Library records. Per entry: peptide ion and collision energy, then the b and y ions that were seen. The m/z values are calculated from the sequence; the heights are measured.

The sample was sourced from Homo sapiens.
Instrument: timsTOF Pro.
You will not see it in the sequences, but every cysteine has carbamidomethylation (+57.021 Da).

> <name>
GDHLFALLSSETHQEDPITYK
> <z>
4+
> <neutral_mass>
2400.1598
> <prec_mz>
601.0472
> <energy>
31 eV
ProductMz,rel_int,label
310.11,48,b3
411.22,36,y3
423.20,48,b4
497.25,55,y8(2+)
565.78,34,y9(2+)
570.27,35,b5
621.36,30,y5
641.30,100,b6
680.82,53,y11(2+)
704.85,36,b13(2+)
724.34,44,y12(2+)
736.39,35,y6
754.39,34,b7
767.85,37,y13(2+)
865.43,9,y7
993.49,20,y8
1231.60,28,y10

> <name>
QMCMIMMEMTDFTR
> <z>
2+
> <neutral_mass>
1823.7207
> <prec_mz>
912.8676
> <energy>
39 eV
ProductMz,rel_int,label
260.11,90,b2
420.14,94,b3
423.24,93,y3
538.26,42,y4
551.18,83,b4
639.31,100,y5
664.26,48,b5
770.35,12,y6
899.39,66,y7
926.34,91,b7
1030.43,26,y8
1161.47,62,y9
1186.43,61,b9
1274.56,65,y10
1287.47,96,b10
1405.60,86,y11
1565.63,79,y12

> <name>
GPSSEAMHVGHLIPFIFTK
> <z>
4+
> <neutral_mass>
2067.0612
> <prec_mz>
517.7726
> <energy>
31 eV
ProductMz,rel_int,label
376.72,55,y6(2+)
395.23,72,y3
529.23,76,b6
545.74,81,b11(2+)
655.38,78,y5
752.43,100,y6
797.32,40,b8
865.52,34,y7
896.39,66,b9
953.41,27,b10
1172.68,14,y10

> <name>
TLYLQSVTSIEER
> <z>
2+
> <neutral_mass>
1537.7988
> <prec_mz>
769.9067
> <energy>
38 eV
ProductMz,rel_int,label
304.16,32,y2
378.20,33,b3
433.20,71,y3
491.29,40,b4
546.29,67,y4
619.34,30,b5
633.32,37,y5
706.38,17,b6
734.37,76,y6
805.45,34,b7
833.44,66,y7
920.47,100,y8
1048.53,40,y9
1161.61,59,y10
1324.67,69,y11
1364.69,18,b12

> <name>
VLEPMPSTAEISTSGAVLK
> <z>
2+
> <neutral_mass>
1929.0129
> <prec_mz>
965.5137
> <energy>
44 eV
ProductMz,rel_int,label
439.26,100,b4
487.32,59,y5
570.30,62,b5
574.36,59,y6
675.40,50,y7
762.44,58,y8
875.52,44,y9
1004.56,45,y10
1075.60,27,y11
1168.59,37,b11
1360.73,37,y14

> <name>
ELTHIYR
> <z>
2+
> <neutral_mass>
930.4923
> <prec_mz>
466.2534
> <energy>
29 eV
ProductMz,rel_int,label
338.18,25,y2
451.27,36,y3
588.33,38,y4
689.37,100,y5
757.39,24,b6
802.46,27,y6

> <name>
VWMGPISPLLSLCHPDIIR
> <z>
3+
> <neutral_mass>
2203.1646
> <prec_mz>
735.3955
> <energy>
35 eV
ProductMz,rel_int,label
286.15,12,b2
401.29,46,y3
417.20,47,b3
474.22,55,b4
612.33,22,y10(2+)
613.37,100,y5
717.40,79,y12(2+)
750.43,40,y6
760.92,34,y13(2+)
817.46,52,y14(2+)
865.98,58,y15(2+)
894.50,44,y16(2+)
910.46,40,y7
960.02,52,y17(2+)
1053.06,44,y18(2+)
1110.57,38,y9